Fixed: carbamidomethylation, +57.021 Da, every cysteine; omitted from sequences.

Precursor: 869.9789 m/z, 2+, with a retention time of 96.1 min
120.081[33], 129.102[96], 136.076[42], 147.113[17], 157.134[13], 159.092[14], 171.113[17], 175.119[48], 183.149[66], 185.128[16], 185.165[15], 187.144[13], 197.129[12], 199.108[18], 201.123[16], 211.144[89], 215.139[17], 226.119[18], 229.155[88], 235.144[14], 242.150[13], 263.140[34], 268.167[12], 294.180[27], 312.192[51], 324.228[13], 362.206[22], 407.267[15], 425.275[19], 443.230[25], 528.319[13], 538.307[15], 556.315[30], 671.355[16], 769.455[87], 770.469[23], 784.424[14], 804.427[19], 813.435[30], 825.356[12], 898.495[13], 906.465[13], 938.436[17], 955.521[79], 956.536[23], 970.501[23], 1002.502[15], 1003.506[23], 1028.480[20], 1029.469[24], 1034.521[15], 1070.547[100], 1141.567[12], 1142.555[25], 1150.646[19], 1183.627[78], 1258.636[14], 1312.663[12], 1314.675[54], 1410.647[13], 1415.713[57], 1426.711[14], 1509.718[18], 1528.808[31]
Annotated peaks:
175.119: y1
183.149: a2
187.144: int(LT-28)
197.129: int(LT-18)
211.144: b2
215.139: int(LT)
294.180: int(PLT-18)
312.192: int(PLT)
324.228: b3
407.267: b4-18
425.275: b4
443.230: int(PLTM)
528.319: a5
538.307: b5-18
556.315: b5
769.455: y7
784.424: b7
804.427: y15-18^2+
813.435: y15^2+
898.495: y8
955.521: y9
970.501: b9
1070.547: y10
1183.627: y11
1314.675: y12
1415.713: y13
1528.808: y14
Sequences that fit:
1) IPLTMLDGEPAAELLR - 0.99
PTMs: none | Molecular formula: C77H131N19O24S | Calculated monoisotopic mass: 1737.9335 Da | Bonds covered: 10 of 15 | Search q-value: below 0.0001 | From protein: Lipoprotein (MXAN_6185, Q1CZ57) | Taxon: Myxococcus xanthus | Precursor neutral mass: 1737.943 Da | Order not fixed by the main ion series: P10-L15

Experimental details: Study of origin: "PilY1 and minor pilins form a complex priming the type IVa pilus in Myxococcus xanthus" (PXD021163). Organism(s): Myxococcus xanthus DK 1622. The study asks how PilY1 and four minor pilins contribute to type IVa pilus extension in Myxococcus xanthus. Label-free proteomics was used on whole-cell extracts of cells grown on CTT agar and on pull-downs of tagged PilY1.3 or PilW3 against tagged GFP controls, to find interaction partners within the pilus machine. Experimental condition: strain: DK1622 derivative. Proteolysis was carried out with trypsin. Note that the instrument was Q Exactive.